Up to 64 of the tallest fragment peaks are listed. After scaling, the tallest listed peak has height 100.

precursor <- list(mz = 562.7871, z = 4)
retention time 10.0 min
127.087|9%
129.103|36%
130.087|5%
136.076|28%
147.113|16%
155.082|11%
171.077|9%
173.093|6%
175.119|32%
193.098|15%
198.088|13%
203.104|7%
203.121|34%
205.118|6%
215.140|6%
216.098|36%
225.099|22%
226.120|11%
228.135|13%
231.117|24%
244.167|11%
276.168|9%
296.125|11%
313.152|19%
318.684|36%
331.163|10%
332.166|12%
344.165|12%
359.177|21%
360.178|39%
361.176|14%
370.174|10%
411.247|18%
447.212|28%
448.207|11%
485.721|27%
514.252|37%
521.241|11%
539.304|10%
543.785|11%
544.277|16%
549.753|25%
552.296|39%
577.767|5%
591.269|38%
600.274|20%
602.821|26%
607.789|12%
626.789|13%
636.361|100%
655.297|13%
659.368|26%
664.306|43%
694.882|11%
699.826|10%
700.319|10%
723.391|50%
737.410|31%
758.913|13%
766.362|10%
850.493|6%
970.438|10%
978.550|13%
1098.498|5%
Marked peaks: 175.119 y1 +R, 411.247 y3 +HV, 539.304 y4 +Q, 636.361 y5 +P, 318.684 y5^2+, 737.410 y6 +T, 850.493 y7 +L, 978.550 y9 +GA, 225.099 b2 +SH, 970.438 b9, 485.721 b9^2+, 521.241 b10^2+ +A, 1098.498 b11 +G, 549.753 b11^2+, 600.274 b12^2+ +T, 664.306 b14^2+ +AG, 699.826 b15^2+ +A, 591.269 b12-H2O^2+, 626.789 b13-H2O^2+, 655.297 b14-H2O^2+
Sequence: SHSRQASTDAGTAGALTPQHVR [99%]
PTMs: none
Explained intensity: 39%
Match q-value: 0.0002
Measured neutral mass: 2247.119 Da
Order not shown by the fragments: S1-H2, S3-D9, H20-V21

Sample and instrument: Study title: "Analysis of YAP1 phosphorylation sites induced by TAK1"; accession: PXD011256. Derived from Homo sapiens. Recorded for this sample: strain: HEK293T; material: cells; genotype: Flag-YAP with HA-TAK1 overexpression; extract: anti-Flag immunoprecipitate (YAP). Proteins were subjected to digestion with trypsin. Acquired on LTQ Orbitrap Elite with HCD.